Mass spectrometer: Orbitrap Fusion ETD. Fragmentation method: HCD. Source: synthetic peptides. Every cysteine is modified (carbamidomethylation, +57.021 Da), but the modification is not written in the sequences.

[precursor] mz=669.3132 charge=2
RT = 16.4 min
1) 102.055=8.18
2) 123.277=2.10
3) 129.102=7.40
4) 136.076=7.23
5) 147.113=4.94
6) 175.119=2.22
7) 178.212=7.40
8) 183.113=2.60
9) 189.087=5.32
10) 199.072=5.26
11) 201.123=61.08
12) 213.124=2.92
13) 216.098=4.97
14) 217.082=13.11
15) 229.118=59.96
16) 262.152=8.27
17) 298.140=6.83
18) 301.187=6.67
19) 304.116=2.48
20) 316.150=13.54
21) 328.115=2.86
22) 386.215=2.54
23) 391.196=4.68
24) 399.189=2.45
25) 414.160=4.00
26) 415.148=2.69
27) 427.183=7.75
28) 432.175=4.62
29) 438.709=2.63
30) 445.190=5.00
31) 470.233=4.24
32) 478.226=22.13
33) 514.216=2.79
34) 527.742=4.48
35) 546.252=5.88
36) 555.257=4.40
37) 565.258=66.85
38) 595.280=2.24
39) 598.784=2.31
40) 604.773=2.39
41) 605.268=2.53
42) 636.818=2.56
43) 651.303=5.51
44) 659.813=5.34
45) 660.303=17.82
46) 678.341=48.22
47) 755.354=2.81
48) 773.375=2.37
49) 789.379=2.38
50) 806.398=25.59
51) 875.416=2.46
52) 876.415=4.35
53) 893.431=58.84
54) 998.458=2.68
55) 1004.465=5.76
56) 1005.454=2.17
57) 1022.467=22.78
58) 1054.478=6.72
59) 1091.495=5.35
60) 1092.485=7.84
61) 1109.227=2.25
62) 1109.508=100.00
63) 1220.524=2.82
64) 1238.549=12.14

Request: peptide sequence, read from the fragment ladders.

Converting the precursor at m/z 669.3132 (2+) to neutral mass gives 1336.612 Da.

y series, reading in from the C-terminus, initial value water plus a proton (19.018):
y2 262.152: +243.134 = a mass that would fit D + K, or R + S
y3 391.196: +129.044 = E
y4 478.226: +87.030 = S
y5 565.258: +87.032 = S
y6 678.341: +113.083 = L/I
y7 806.398: +128.057 = Q
y8 893.431: +87.033 = S
y9 1022.467: +129.036 = E
y10 1109.508: +87.041 = S
y11 1238.549: +129.041 = E
The last y ion falls 99.07 short of MH+, which corresponds to V

b series, read from the N-terminus, starting from a proton (1.007):
b2 229.118: +228.111 = a mass that would fit D + L/I, or E + V, or M + P
b3 316.150: +87.032 = S
b4 445.190: +129.040 = E
b(n) 773.375: +328.185 = a gap (residues unknown)

Combined: VESESQLSSE(243.134 Da). These steps give only the mass of each gap. L stands for leucine or isoleucine, which have the same mass.

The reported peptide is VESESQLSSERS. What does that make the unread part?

243.134: RS, 243.133 by calculation
Calculated mass 1336.611 Da; observed 1336.612 Da.

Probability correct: 0.99
Identified fragments:
ion	m/z
imm E	102.06
internal ES-CO	189.09
internal ES-H2O	199.07
a2	201.12
internal SQ	216.10
internal ES	217.08
b2	229.12
y2	262.15
b3-H2O	298.14
internal SES	304.12
b3	316.15
y3	391.20
b4-H2O	427.18
internal SESQ	432.18
y8-NH3++	438.71
b4	445.19
y4	478.23
b5-H2O	514.22
y10-H2O++	546.25
y10++	555.26
y5	565.26
y6	678.34
b7-H2O	755.35
b7	773.38
y7-NH3	789.38
y7	806.40
y8-H2O	875.42
y8	893.43
y9-H2O	1004.47
y9-NH3	1005.45
y9	1022.47
y10-H2O	1091.50
y10-NH3	1092.49
y10	1109.51
y11	1238.55